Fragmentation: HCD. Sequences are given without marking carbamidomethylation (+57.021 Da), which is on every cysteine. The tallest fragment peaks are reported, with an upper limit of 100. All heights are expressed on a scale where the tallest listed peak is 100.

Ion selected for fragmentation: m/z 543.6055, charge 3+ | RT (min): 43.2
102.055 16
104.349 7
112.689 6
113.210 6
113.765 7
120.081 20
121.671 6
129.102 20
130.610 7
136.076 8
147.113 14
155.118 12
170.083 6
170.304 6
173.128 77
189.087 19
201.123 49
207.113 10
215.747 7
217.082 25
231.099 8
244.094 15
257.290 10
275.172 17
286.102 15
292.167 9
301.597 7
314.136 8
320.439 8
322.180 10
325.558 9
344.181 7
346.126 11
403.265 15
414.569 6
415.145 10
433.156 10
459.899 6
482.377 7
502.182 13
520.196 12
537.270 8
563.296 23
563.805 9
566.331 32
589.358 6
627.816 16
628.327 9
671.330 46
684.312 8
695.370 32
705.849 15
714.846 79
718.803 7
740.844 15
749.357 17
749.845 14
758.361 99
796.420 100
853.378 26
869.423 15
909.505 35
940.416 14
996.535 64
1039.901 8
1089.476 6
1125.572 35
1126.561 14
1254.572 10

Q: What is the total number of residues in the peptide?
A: Peptide length = 14 residues.

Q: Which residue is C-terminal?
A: K, that is, lysine.

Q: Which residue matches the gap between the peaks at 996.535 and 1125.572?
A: The difference is 129.037, which corresponds to glutamate (E), residue mass 129.043.

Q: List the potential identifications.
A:
#1 LSSSEESITEYKQK [very strong, 99%]

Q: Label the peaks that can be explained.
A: y1 +K at 147.113, y2 +Q at 275.172, y3 +K at 403.265, y4 +Y at 566.331, y5 +E at 695.370, y6 +T at 796.420, y7 +I at 909.505, y8 +S at 996.535, y9 +E at 1125.572, y9++ at 563.296, y10++ +E at 627.816, y11++ +S at 671.330, y12++ +S at 714.846, y13++ +S at 758.361, b2 +LS at 201.123, y1-H2O at 129.102, y12-H2O++ at 705.849, y13-H2O++ at 749.357, y13-NH3++ at 749.845, a2 at 173.128, int. SE-CO at 189.087, int. SE at 217.082, int. TE at 231.099, int. YK at 292.167, int. ITE at 344.181, int. SEE at 346.126, int. SSEE at 433.156, imm. E at 102.055, imm. Y at 136.076